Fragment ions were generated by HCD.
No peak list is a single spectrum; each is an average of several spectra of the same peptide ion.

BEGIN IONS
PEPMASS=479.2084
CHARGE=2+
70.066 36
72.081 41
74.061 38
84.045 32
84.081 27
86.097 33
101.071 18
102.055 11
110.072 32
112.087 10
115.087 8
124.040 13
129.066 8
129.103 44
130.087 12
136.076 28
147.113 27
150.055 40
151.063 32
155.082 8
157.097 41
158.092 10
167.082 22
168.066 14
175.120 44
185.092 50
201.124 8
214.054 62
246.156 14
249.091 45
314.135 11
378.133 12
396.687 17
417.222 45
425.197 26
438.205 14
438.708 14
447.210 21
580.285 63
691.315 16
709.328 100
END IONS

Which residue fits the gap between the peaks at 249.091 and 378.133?
Peak-to-peak difference 129.042; matches glutamate (E), residue mass 129.043.

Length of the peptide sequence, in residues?
Its length is 8 residues.

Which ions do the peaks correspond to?
* 175.12 = y1
* 246.16 = y2
* 417.22 = y4
* 580.29 = y5
* 709.33 = y6
* 249.09 = b2
* 378.13 = b3
* 158.09 = y1-17
* 691.32 = y6-18
* 185.09 = b2-64
* 314.14 = b3-64
* 74.06 = a1
* 447.21 = precursor-64^2
* 84.05 = imm(E-18)
* 102.06 = imm(E)
* 112.09 = imm(R-17)
* 136.08 = imm(Y)

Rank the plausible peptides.
TM(ox)EYGNAR
Certainty: near certain
Alternatives: -